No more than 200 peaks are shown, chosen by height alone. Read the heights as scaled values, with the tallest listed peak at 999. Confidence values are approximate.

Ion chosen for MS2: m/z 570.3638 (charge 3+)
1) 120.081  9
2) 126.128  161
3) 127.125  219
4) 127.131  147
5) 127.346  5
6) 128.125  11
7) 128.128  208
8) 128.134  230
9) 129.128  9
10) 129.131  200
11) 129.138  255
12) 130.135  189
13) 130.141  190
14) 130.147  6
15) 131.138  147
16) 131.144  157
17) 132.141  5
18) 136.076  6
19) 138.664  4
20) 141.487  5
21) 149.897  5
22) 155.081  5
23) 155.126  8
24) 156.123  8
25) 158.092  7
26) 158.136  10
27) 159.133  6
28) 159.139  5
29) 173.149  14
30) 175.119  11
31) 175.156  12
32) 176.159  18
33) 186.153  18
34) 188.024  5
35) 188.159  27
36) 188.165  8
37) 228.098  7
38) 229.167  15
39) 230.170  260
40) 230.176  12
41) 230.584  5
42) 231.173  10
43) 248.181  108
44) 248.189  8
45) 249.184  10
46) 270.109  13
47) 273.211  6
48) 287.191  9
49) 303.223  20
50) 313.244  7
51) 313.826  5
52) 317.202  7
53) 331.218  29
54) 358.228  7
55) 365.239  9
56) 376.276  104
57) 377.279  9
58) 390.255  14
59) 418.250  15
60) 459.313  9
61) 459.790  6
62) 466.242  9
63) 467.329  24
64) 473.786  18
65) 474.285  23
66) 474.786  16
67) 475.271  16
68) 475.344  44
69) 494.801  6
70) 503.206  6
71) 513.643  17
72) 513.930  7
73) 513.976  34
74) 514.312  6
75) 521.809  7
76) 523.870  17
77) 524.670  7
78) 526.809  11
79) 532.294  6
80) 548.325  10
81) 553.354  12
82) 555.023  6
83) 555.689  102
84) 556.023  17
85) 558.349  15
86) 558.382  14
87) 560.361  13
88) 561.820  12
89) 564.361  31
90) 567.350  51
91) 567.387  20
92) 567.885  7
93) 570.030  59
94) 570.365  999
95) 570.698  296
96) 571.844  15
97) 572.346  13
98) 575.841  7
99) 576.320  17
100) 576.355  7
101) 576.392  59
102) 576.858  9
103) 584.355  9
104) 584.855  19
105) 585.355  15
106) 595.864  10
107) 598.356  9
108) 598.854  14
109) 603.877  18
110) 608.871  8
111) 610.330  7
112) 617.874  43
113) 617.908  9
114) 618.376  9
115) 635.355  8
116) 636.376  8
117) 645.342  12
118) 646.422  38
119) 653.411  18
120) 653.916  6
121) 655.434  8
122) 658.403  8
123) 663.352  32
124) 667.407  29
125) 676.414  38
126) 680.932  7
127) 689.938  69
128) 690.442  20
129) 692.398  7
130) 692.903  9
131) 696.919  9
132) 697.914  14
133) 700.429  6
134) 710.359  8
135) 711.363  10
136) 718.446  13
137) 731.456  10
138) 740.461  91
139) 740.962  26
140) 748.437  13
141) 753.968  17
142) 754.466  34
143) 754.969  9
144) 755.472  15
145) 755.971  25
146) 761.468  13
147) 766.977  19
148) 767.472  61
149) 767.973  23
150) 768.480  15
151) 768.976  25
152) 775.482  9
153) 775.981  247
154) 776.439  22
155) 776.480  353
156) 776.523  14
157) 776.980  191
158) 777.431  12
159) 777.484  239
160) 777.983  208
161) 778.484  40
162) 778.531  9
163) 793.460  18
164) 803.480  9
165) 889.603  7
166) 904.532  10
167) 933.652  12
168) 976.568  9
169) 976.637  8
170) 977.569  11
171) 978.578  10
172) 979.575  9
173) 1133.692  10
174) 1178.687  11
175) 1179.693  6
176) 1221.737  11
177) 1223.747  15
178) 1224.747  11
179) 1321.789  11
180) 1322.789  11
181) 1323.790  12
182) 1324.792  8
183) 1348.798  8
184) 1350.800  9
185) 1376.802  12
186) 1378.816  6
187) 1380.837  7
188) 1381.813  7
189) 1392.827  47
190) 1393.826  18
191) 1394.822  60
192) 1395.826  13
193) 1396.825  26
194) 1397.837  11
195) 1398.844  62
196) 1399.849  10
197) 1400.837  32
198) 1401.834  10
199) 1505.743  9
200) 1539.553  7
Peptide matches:
1. (+229.16)-TSGTSIK(+229.16)TVK(+229.16)	99%
Elemental formula: C67[13C]12H140N15[15N]3O22
Calculated mass: 1708.0703 Da
Matched intensity: 57%
Backbone bonds with an ion: 9 of 9
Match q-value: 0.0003
Protein match: ATP synthase F(1) complex subunit epsilon, mitochondrial (Atp5f1e, P29418)
Position in protein: 38-47
Organism: Rattus norvegicus
Residues the ladder does not order: none
Interpreted peaks: tag reporter = 126.128 | tag reporter = 127.125 | tag reporter = 127.131 | tag reporter = 128.125 | tag reporter = 128.128 | tag reporter = 128.134 | tag reporter = 129.128 | tag reporter = 129.131 | tag reporter = 129.138 | tag reporter = 130.135 | tag reporter = 130.141 | tag reporter = 130.147 | tag reporter = 131.138 | tag reporter = 131.144 | tag reporter M+1 = 132.141 | intact tag = 230.170 | intact tag M+1 = 231.173 | a1+ = 303.223 | b1+ = 331.218 | y1+ = 376.276 | y1+ M+1 = 377.279 | a2+ = 390.255 | b2+ = 418.250 | y4++ = 467.329 | b3+ = 475.271 | y2+ = 475.344 | y5++ = 523.870 | a4+ = 548.325 | b7-H2O++ = 558.349 | y3-H2O+ = 558.382 | parent-H2O+++ = 564.361 | b7++ = 567.350 | y6++ = 567.387 | y6++ M+1 = 567.885 | parent+++ = 570.365 | parent+++ M+1 = 570.698 | b4+ = 576.320 | y3+ = 576.392 | b8-H2O++ = 608.871 | b8++ = 617.874 | y7++ = 617.908 | b8++ M+1 = 618.376 | a5+ = 635.355 | b5-H2O+ = 645.342 | y8++ = 646.422 | b9-H2O++ = 658.403 | b5+ = 663.352 | b9++ = 667.407 | y9-H2O++ = 680.932 | y9++ = 689.938 | y9++ M+1 = 690.442 | a6+ = 748.437 | b6+ = 776.439 | y4+ = 933.652 | b7+ = 1133.692

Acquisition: Taxon: Rattus norvegicus. Conditions of this sample: material: whole brain. Digest: trypsin. MS2 spectra: HCD, acquired on Orbitrap Fusion.